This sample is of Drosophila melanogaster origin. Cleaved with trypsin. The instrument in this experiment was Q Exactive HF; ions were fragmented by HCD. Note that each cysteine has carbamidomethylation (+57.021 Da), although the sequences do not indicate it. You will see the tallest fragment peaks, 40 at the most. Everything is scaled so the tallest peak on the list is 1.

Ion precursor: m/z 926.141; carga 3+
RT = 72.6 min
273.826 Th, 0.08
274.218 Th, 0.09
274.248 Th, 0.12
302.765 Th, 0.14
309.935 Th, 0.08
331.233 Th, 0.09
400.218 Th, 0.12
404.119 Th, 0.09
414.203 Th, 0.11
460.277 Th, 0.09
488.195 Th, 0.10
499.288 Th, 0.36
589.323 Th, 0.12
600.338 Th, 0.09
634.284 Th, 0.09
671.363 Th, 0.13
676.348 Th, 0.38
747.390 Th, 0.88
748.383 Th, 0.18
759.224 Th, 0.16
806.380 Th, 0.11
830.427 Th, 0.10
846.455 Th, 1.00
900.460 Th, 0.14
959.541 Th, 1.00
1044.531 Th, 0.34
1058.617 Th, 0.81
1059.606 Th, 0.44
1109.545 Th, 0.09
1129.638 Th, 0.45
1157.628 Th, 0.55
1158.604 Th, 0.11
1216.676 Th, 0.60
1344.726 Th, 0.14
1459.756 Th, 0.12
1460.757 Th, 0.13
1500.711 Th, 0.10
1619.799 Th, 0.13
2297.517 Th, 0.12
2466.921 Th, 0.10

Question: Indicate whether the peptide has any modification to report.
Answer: Yes. Mods: deamidation on N2.

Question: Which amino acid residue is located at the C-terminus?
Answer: K (lysine).

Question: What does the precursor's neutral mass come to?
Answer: Mass (neutral) 2775.401 Da, computed as (m/z − 1.00728) × 3.

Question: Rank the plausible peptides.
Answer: KN[Deamidated]GVVTAGTASGICDGASAVIVASEEALK
Match confidence: 0.90
Also possible: none

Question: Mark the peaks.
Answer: {"331.233": "y3", "400.218": "b4", "460.277": "y4", "499.288": "b5", "589.323": "y5", "600.338": "b6", "671.363": "b7", "676.348": "y6", "747.390": "y7", "846.455": "y8", "959.541": "y9", "1044.531": "b12", "1058.617": "y10", "1129.638": "y11", "1157.628": "b13", "1216.676": "y12", "1344.726": "y14", "1459.756": "y15", "1460.757": "y15 isotope", "1619.799": "y16"}